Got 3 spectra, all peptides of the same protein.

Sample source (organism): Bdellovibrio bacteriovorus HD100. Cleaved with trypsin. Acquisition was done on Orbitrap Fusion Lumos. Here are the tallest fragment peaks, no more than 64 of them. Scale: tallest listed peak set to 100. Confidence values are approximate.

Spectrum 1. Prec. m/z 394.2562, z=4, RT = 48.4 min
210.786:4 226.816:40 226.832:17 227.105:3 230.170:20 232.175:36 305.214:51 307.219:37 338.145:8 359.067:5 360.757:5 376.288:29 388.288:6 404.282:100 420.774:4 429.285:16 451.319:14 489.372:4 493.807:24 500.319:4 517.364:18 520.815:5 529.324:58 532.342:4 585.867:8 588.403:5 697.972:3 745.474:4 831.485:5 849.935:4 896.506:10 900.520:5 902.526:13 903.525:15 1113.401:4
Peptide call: [+304.2071]-VIAEHLRK[+304.2071] (99%)
Fragment ions: b1 (404.28), y6^2 (529.32), whole tag (305.21), a1 (376.29), y5^2 (493.81), b2 (517.36), y4^2 (429.29), y1 (451.32), AEH internal (338.15), y7^2 (585.87), y6-NH3^2 (520.82), y3^2 (360.76), b3 (588.40), y4-NH3^2 (420.77), a2 (489.37)

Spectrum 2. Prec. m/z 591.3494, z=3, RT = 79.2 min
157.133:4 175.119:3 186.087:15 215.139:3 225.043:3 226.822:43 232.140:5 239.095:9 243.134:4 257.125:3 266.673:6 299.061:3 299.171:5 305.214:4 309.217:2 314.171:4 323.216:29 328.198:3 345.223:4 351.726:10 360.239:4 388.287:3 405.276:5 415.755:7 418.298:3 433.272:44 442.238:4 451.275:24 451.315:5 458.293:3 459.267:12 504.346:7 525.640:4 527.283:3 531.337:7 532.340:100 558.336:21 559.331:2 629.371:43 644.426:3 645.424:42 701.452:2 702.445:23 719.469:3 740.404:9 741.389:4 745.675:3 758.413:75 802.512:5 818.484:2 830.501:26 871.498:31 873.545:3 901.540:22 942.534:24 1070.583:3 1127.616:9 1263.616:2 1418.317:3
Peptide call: [+304.2071]-QVLGQAIEAVNLGR (99%)
Fragment ions: b2 (532.34), y7 (758.41), b1 (433.27), y6 (629.37), b3 (645.42), y8 (871.50), b5 (830.50), y9 (942.53), b4 (702.45), b6 (901.54), y5 (558.34), GQ internal (186.09), y4 (459.27), y7-H2O (740.40), y11 (1127.62), a2 (504.35), LGQ internal (299.17), y2 (232.14), a1 (405.28), a5 (802.51), AIE internal (314.17), y7-NH3 (741.39), whole tag (305.21), y4-NH3 (442.24), IE internal (243.13), y3 (345.22), y1 (175.12), y10 (1070.58), GQA internal (257.13), IE-CO internal (215.14), a6 (873.55), y3-NH3 (328.20), y10-NH3^2 (527.28)

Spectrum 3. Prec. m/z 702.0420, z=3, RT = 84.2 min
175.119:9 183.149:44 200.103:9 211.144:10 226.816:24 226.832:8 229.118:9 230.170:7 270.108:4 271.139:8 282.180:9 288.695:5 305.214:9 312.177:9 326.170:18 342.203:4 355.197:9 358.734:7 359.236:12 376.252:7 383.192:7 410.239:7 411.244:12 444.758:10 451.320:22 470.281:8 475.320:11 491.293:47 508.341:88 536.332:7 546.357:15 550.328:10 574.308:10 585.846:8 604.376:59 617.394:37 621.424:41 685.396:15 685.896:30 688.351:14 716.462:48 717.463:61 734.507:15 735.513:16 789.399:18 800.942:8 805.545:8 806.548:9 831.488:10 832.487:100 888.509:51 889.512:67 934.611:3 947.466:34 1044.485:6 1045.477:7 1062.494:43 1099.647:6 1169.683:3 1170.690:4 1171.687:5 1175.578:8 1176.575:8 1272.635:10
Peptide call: [+304.2071]-WILDPLDGTTNYVHR (99%)
Fragment ions: b4 (832.49), b3 (717.46), b2 (604.38), b1 (491.29), y9 (1062.49), y8 (947.47), LDP internal (326.17), y6 (789.40), y5 (688.35), y3 (411.24), y11 (1272.64), y4 (574.31), y1 (175.12), y2 (312.18), whole tag (305.21), y10 M+1 (1176.58), y10 (1175.58), PLDG internal (383.19), y9-H2O (1044.49), ILD internal (342.20)

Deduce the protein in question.
Inositol-1-monophosphatase (suhB, Q6MI40).

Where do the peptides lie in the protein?
QVLGQAIEAVNLGR (12-25), VIAEHLRK (57-64), WILDPLDGTTNYVHR (98-112).

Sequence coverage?
Coverage 13% (37/283 residues).